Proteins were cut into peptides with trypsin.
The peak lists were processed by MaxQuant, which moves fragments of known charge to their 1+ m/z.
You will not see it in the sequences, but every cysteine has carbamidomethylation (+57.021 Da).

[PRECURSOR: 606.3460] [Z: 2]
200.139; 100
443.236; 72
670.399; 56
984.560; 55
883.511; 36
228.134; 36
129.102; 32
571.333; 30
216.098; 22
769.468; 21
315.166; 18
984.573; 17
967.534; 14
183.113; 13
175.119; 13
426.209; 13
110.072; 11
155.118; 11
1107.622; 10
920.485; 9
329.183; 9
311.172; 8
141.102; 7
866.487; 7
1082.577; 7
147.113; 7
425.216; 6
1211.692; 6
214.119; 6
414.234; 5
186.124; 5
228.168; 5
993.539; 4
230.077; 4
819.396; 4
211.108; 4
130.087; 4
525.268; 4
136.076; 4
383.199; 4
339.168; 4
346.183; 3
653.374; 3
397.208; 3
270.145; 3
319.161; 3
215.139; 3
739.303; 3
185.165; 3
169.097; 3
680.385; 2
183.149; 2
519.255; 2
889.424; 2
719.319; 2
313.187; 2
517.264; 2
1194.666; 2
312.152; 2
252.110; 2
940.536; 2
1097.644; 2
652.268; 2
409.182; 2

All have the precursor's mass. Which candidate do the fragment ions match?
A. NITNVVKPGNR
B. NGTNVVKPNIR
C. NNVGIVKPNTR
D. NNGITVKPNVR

Candidate A. b and y ion matches: 10 for A, 2 for B, 2 for C and 2 for D.

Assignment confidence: 0.99
Matched peaks: 175.119 is y1, 186.124 is internal NV-CO, 200.139 is a2, 211.108 is b2-NH3, 214.119 is internal NV, 215.139 is internal IT, 216.098 is internal TN, 228.134 is b2, 311.172 is b3-H2O, 312.152 is b3-NH3, 313.187 is internal NVV, 315.166 is internal TNV, 329.183 is b3, 346.183 is y3, 414.234 is internal TNVV, 425.216 is b4-H2O, 426.209 is y4-NH3, 443.236 is y4, 525.268 is b5-NH3, 571.333 is y5, 653.374 is y6-NH3, 670.399 is y6, 866.487 is y8-NH3, 883.511 is y8, 967.534 is y9-NH3, 984.560 is y9, 1097.644 is y10, 1211.692 is precursor